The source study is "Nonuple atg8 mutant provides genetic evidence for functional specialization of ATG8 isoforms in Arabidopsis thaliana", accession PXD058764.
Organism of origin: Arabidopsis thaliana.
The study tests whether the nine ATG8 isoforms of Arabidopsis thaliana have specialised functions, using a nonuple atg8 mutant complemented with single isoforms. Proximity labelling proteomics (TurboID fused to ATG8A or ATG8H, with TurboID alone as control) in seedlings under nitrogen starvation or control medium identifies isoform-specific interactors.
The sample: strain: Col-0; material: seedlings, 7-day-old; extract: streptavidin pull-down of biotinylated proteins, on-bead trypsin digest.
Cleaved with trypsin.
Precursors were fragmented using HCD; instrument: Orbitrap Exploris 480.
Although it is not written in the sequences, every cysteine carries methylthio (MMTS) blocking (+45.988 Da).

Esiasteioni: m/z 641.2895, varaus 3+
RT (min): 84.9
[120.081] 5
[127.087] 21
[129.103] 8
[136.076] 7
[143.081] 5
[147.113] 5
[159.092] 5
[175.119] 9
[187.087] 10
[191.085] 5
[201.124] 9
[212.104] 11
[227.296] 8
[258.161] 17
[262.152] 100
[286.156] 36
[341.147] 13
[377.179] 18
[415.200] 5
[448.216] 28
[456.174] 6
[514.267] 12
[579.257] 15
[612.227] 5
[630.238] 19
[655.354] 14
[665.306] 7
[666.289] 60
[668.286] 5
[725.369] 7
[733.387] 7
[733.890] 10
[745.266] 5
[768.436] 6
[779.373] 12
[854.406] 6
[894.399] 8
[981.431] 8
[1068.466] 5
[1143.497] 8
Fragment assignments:
175.119: y1 +R
262.152: y2 +S
377.179: y3 +N(deam)
448.216: y4 +A
579.257: y5 +M
666.289: y6 +S
779.373: y7 +I
894.399: y8 +D
981.431: y9 +S
1068.466: y10 +S
286.156: b2 +VW
514.267: b4 +LD
725.369: b6 +PN
854.406: b7 +E
1143.497: b10 +SSD
258.161: a2
201.124: internal IS
212.104: internal PN
341.147: internal PNE
415.200: internal WLD
456.174: internal DPNE
630.238: internal PNESSD
159.092: imm W
Sequences that fit:
#1 VWLDPNESSDISMAN(deam)SR - 99%
Modifications: deamidation on N15 | Calculated mass: 1920.8524 Da | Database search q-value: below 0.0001 | Neutral mass: 1920.847 Da | Residues the ladder does not order: V1-W2, L3-D4, P5-N6